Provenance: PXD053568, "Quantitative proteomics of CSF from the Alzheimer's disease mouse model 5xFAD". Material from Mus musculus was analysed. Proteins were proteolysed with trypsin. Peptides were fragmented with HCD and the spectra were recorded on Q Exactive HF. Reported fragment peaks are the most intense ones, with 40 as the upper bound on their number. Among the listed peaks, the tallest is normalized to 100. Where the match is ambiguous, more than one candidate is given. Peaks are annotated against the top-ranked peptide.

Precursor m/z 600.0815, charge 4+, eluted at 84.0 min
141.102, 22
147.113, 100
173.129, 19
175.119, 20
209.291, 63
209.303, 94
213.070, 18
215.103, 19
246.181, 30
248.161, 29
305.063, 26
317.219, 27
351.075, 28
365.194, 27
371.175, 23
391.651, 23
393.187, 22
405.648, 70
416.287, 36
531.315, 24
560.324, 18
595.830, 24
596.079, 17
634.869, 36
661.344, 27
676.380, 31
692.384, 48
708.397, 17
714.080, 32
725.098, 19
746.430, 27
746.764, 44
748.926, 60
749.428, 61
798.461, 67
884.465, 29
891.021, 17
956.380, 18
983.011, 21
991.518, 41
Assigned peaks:
mz,ion
147.113,y1 +K
246.181,y2 +V
317.219,y3 +A
416.287,y4 +V
531.315,y5 +D
634.869,y13^2+
692.384,y14^2+ +D
748.926,y15^2+ +L
891.021,y17^2+ +K(+57.02)V
676.380,y19^3+ +M(+15.99)V
714.080,y20^3+ +L
746.430,y21^3+ +P
371.175,b3 +C(+57.02)PL
884.465,b16^2+
991.518,b18^2+ +VD
661.344,b18^3+
393.187,b6-NH3^2+
983.011,b18-NH3^2+
595.830,prec-NH3^4+
215.103,internal VD
596.079,prec-NH3^4+ isotope
746.764,y21^3+ isotope
749.428,y15^2+ isotope
Matches:
1. C(+57.02)PLM(+15.99)VK(+57.02)VLDAVRGSPAVDVAVK | 70%